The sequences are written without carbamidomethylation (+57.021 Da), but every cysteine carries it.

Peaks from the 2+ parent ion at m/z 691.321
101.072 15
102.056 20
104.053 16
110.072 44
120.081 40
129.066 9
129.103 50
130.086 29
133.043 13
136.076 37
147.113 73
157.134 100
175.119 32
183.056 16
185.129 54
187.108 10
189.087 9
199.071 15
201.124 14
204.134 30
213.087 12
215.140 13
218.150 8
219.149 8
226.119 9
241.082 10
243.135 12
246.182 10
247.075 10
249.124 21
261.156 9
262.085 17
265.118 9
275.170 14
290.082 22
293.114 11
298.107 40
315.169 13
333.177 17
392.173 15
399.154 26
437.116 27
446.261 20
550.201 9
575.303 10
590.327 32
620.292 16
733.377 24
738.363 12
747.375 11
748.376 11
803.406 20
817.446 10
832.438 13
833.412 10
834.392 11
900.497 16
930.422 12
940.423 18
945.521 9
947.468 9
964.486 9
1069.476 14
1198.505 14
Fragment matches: 147.11 [y1], 218.15 [y2], 275.17 [y3], 620.29 [y6], 733.38 [y7], 832.44 [y8], 945.52 [y9], 290.08 [b2], 437.12 [b3], 550.20 [b4], 129.10 [y1-H2O], 130.09 [y1-NH3], 201.12 [y2-NH3], 133.04 [a1], 262.09 [a2], 102.06 [immonium E], 104.05 [immonium M]
Suggested sequence: CEM(ox)LVISEEGAK (99%)
PTMs: oxidation on M3; Molecular formula: C56H96N14O22S2; Monoisotopic mass: 1380.6265 Da; Explained intensity: 29%; Bond coverage: 8 of 11; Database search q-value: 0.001; Protein match: Na(+)/H(+) exchange regulatory cofactor-like protein nrfl-1 (nrfl-1, G5EDM4); Protein positions: 86-97; Organism: Caenorhabditis elegans; Neutral mass: 1380.627 Da; Order not shown by the fragments: C1-E2, S7-E9

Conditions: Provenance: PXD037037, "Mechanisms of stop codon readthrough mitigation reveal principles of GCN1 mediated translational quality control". Organisms in this study: Caenorhabditis elegans and Homo sapiens. Protease used: trypsin. The mass spectrometer used was Q Exactive HF, with HCD as the fragmentation method.